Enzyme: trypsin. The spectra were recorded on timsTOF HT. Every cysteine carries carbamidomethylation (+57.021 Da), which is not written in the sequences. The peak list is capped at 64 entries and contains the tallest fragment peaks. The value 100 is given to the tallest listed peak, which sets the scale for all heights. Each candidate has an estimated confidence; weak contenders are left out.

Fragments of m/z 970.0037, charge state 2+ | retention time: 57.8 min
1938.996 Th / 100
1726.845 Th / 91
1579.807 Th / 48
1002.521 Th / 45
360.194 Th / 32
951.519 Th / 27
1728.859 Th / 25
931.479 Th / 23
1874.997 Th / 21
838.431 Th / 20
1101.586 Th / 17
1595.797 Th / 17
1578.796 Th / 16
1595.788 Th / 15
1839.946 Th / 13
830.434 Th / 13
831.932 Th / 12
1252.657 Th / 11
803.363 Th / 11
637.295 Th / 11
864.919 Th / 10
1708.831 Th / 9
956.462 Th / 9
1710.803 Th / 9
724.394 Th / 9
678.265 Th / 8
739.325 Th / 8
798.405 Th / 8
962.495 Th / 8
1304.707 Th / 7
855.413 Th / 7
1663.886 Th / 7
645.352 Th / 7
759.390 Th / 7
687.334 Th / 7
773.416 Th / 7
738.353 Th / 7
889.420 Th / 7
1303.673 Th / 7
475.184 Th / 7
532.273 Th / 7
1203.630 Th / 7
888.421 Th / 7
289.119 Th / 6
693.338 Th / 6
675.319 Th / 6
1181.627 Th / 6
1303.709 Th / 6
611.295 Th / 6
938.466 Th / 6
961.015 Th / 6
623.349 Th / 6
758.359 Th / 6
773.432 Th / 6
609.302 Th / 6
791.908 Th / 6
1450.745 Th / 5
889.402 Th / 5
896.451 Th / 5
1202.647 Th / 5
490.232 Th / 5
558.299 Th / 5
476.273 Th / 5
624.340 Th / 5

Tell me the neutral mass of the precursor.
Taking the proton mass 1.00728 off the m/z and then multiplying by 2 gives 1937.993 Da.

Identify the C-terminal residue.
K, that is, lysine.

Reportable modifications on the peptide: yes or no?
Yes. Present: oxidation on M3.

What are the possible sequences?
VIM[+15.9949]PTEAMVLNTFESIK
Estimated probability: 99%
Runners-up: n/a

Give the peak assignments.
- b3, 360.194
- internal M[+15.9949]PTE, 475.184
- y4, 476.273
- b5, 558.299
- y5, 623.349
- b6, 687.334
- y6, 724.394
- y7, 838.431
- y15-17(2+), 855.413
- b8, 889.420
- y8, 951.519
- b10, 1101.586
- y10, 1181.627
- y11, 1252.657
- y14, 1579.807
- y15-18, 1708.831
- y15, 1726.845
- y16, 1839.946
- precursor, 1938.996
Further peaks fit a co-eluting peptide: FLNDFTTVATGGAILDER (2+, m/z 970.49): b4 490.232, y4 532.273, b6 738.353, y7 773.416, y8 830.434, b8 938.466, y10 1002.521, y12 1202.647